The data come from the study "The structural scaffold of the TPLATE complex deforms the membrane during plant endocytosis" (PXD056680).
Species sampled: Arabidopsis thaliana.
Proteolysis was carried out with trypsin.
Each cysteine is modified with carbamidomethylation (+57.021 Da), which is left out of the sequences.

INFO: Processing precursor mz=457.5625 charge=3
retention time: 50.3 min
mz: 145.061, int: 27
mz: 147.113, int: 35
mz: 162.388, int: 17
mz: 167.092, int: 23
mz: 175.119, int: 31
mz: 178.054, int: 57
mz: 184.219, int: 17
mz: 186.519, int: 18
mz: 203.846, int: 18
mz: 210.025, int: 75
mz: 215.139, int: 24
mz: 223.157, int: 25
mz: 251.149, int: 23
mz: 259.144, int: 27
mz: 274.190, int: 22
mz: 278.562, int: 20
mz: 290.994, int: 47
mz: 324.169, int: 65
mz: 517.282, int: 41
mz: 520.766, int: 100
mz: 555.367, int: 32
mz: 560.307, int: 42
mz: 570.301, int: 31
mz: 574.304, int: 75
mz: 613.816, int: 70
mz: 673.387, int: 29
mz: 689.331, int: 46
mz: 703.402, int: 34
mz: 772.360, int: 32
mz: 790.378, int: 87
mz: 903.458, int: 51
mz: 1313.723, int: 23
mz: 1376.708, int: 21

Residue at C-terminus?
K, that is, lysine.

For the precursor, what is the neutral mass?
Applying (m/z − 1.00728) × 3 yields 1369.666 Da.

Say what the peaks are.
y9++ (520.77), y7+ (790.38), y5+ (574.30), y11++ (613.82), int SVH (324.17), y8+ (903.46), y6+ (689.33), y4+ (517.28), y1+ (147.11), y10++ (570.30), b2+ (145.06), y4++ (259.14), int HI-CO (223.16), int IT (215.14), int HI (251.15)

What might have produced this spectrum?
GSSVHITDGPCLK (0.99)